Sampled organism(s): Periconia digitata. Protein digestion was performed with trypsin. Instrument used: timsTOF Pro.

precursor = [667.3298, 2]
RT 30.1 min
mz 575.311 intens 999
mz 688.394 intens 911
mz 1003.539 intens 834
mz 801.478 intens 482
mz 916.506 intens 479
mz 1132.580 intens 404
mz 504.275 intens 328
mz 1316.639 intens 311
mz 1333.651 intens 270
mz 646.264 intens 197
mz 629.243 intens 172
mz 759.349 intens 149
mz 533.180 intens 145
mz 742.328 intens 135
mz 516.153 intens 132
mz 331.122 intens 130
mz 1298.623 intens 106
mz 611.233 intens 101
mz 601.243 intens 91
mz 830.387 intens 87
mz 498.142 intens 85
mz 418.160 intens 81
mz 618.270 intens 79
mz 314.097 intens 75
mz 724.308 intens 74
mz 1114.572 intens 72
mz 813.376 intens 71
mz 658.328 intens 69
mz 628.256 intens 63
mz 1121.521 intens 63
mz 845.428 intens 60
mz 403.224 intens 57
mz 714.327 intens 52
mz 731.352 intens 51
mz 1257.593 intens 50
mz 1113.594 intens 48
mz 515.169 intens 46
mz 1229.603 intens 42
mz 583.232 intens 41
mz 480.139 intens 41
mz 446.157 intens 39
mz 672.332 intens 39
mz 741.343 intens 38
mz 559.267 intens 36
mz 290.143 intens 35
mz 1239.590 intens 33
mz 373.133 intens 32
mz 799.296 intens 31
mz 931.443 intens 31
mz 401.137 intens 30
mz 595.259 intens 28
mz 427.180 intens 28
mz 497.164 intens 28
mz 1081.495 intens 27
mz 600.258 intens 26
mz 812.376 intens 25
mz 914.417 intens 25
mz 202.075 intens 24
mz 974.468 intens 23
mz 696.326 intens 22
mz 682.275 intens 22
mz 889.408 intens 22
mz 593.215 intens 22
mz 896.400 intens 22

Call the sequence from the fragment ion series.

The precursor ion at m/z 667.3298 carries charge 2+, so its neutral mass is 1332.645 Da.

Series: y; read from: C-terminus; start: water plus a proton (19.018):
y2 290.143: +271.125 = possibly D + R (order not shown)
y3 403.224: +113.081 = L/I
y4 504.275: +101.051 = T
y5 575.311: +71.036 = A
y6 688.394: +113.083 = L/I
y7 801.478: +113.084 = L/I
y8 916.506: +115.028 = D
y9 1003.539: +87.033 = S
y10 1132.580: +129.041 = E
From the final y ion to the whole peptide (MH+): 201.07 = possibly N + S (order not shown)

b ladder (N-terminus first), start = proton (1.007):
b? 331.122: +330.115 = an open gap
b? 418.160: +87.038 = S
b? 533.180: +115.020 = D
b? 646.264: +113.084 = L/I
b? 759.349: +113.085 = L/I
b? 830.387: +71.038 = A

Reading, N- to C-terminus: [201.07 Da]ESDLLATL[271.125 Da] (unresolved stretches are given as masses). L stands for leucine or isoleucine, which have the same mass.

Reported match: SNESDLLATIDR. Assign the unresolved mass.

201.07: SN, 201.075 by calculation
271.125: DR, 271.128 by calculation
The peptide's calculated mass is 1332.652 Da.

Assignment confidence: 99%
Ion assignments: y2 290.143, b3-NH3 314.097, b3 331.122, y3 403.224, b4 418.160, y4 504.275, b5-H2O 515.169, b5-NH3 516.153, b5 533.180, y5 575.311, a6 618.270, b6-H2O 628.256, b6-NH3 629.243, b6 646.264, precursor-H2O²⁺ 658.328, y6 688.394, a7 731.352, b7-H2O 741.343, b7-NH3 742.328, b7 759.349, y7 801.478, b8-H2O 812.376, b8 830.387, y8 916.506, y9 1003.539, y10-H2O 1114.572, y10 1132.580, y11-NH3 1229.603, precursor 1333.651